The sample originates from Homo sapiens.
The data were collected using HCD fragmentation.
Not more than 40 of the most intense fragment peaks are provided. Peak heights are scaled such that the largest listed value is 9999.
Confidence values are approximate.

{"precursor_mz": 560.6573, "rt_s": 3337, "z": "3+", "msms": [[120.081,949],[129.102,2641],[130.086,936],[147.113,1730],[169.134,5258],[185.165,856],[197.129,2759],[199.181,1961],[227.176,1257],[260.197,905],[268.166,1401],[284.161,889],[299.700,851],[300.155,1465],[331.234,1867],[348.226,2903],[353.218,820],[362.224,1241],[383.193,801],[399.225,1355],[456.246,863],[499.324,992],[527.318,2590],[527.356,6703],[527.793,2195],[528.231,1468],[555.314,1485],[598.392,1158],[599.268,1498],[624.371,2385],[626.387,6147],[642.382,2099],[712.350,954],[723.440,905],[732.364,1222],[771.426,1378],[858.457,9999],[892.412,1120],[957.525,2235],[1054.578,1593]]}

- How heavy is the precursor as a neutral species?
  A neutral mass of 1678.950 Da follows from (m/z − 1.00728) × 3.

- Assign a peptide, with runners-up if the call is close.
  - VKEGLVPVSEDPVAIK	secure, 99%

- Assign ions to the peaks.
  858.457  y8
527.356  y5
626.387  b6
169.134  internal VP-CO
197.129  internal VP
129.102  y1-H2O
527.318  b5
624.371  y6-H2O
957.525  y9
527.793  y10 2+
642.382  y6
331.234  y3
147.113  y1
1054.578  y10
528.231  internal PVSED
300.155  internal EGL
268.166  internal PVA
771.426  y7
399.225  internal EGLV
362.224  b7 2+
598.392  a6
499.324  a5
130.086  y1-NH3
260.197  y2
723.440  b7
284.161  internal PVS
353.218  b7-H2O 2+
383.193  internal DPVA